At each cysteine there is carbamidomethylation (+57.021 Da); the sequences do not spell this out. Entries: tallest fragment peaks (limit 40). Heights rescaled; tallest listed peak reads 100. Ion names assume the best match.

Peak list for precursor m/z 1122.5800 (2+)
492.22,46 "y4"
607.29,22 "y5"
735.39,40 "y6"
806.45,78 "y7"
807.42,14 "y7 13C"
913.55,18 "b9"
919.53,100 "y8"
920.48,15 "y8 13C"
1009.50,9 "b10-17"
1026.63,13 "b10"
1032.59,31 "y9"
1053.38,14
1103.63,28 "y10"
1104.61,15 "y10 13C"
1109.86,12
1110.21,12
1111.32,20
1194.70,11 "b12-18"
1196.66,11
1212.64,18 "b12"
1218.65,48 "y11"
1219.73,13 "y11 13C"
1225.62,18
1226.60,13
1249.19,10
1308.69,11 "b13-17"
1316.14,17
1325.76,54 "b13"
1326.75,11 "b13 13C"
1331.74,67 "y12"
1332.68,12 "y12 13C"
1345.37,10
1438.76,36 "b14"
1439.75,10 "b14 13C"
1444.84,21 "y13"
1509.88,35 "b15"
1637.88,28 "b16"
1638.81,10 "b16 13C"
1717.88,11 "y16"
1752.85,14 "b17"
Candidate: VADQISDAILDAILAQDPYGR
Confidence: almost certain
Formula: C98H158N26O34
Calculated monoisotopic mass: 2243.1434 Da
Error: +0.9 ppm
Share of listed intensity explained: 86%
Backbone bonds with an ion: 11 of 20
Measured neutral mass: 2243.145 Da

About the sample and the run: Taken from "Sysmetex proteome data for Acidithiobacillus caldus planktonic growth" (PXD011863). Organism: Acidithiobacillus caldus. Sample conditions: material: planktonic cells. Proteolytic enzyme: trypsin. Instrument: LTQ Orbitrap Elite. Fragment tolerance: 0.5 m/z.